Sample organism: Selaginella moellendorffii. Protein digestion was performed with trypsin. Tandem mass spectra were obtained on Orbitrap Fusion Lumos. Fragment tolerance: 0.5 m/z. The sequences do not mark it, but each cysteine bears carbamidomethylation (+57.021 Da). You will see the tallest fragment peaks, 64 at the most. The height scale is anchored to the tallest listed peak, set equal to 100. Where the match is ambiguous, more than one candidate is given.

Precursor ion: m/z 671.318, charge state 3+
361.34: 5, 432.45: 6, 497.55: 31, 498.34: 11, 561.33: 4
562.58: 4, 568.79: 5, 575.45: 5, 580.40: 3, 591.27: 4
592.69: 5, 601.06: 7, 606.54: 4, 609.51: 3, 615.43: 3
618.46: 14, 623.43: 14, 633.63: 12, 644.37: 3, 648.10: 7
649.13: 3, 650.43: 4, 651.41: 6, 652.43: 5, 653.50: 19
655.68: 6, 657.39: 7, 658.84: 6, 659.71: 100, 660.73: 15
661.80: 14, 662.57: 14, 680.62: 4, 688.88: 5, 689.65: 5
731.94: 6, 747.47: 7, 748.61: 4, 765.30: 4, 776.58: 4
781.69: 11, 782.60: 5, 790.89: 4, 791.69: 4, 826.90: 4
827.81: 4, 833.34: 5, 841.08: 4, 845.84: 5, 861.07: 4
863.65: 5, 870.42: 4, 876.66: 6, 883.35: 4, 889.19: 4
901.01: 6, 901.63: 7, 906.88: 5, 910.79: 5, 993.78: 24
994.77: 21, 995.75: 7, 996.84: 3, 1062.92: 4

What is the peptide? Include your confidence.
#1 ISFENGVEWSSTGGEASVR | confident

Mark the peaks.
m/z 361.34: y3
m/z 561.33: y5
m/z 591.27: b5
m/z 618.46: y6
m/z 633.63: y12(2+)
m/z 747.47: b7
m/z 748.61: b7 13C
m/z 776.58: y8
m/z 863.65: y9
m/z 876.66: b8

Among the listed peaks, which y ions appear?
y3, y5, y6, y8, y9 and y12.

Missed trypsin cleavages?
None.

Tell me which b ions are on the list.
b5, b7 and b8.

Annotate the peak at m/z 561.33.
m/z: 561.33 | Ion: y5 | Description: the last 5 residues (EASVR), charge 1+